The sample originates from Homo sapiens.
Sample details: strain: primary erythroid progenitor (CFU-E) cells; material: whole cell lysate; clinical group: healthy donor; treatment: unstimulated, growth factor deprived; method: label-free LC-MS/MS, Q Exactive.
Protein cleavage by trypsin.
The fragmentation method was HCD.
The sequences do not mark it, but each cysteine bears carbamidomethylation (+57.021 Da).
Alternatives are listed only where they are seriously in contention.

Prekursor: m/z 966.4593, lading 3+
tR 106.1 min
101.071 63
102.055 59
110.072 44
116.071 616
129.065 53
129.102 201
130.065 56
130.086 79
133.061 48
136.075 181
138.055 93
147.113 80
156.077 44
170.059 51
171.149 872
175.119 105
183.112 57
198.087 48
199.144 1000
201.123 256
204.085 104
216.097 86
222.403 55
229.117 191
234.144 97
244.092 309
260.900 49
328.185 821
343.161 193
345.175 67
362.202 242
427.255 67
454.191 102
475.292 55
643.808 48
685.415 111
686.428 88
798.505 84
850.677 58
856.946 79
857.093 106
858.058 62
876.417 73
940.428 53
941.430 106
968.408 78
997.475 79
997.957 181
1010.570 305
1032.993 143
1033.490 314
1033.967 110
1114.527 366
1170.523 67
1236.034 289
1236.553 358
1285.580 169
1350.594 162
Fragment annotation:
* 101.07 = imm. Q
* 102.06 = imm. E
* 110.07 = imm. H
* 129.10 = y1-H2O
* 130.09 = y1-NH3
* 136.08 = imm. Y
* 147.11 = y1
* 171.15 = a2
* 198.09 = internal QS-H2O
* 199.14 = b2
* 201.12 = internal VE-CO
* 216.10 = internal QS
* 229.12 = internal VE
* 234.14 = y2
* 244.09 = internal NE
* 328.19 = b3
* 343.16 = internal EVN
* 345.18 = y3-NH3
* 362.20 = y3
* 427.26 = b4
* 475.29 = y4
* 685.42 = y6
* 798.51 = y7
* 876.42 = y15++
* 997.96 = y17++
* 1170.52 = y20-NH3++
* 1285.58 = y22++
Peptide: VVEVNQYANECAEEN(+0.98)HPDLPLIQSK (55%); VVEVN(+0.98)QYANECAEENHPDLPLIQSK (20%); VVEVNQYAN(+0.98)ECAEENHPDLPLIQSK (10%); VVEVNQ(+0.98)YANECAEENHPDLPLIQSK (10%)
The peaks do not settle the modification site.